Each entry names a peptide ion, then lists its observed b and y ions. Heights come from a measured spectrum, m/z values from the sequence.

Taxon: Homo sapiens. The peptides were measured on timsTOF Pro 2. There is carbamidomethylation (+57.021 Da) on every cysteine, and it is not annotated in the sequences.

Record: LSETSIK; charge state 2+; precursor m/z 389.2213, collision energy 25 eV
260.197 : 11 <y2>
347.229 : 9 <y3>
431.214 : 7 <b4>
448.277 : 28 <y4>
518.246 : 11 <b5>
577.319 : 12 <y5>
664.351 : 100 <y6>

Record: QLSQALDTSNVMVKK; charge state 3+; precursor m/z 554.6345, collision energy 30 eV
275.208 : 85 <y2>
457.241 : 62 <b4>
505.317 : 55 <y4>
528.278 : 21 <b5>
603.332 : 92 <y11²⁺>
667.361 : 32 <y12²⁺>
710.877 : 100 <y13²⁺>
718.428 : 66 <y6>
756.389 : 94 <b7>
805.460 : 80 <y7>
906.508 : 48 <y8>
1021.535 : 42 <y9>
1134.619 : 39 <y10>
1205.656 : 12 <y11>

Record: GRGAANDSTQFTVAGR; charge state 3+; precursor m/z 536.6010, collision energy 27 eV
303.178 : 18 <y3>
321.651 : 25 <b7²⁺>
342.188 : 48 <b4>
402.246 : 100 <y4>
413.226 : 25 <b5>
503.294 : 65 <y5>
527.268 : 24 <b6>
642.295 : 77 <b7>
650.362 : 79 <y6>
729.327 : 52 <b8>
778.421 : 28 <y7>
830.375 : 33 <b9>
879.468 : 39 <y8>
958.434 : 66 <b10>
1105.502 : 29 <b11>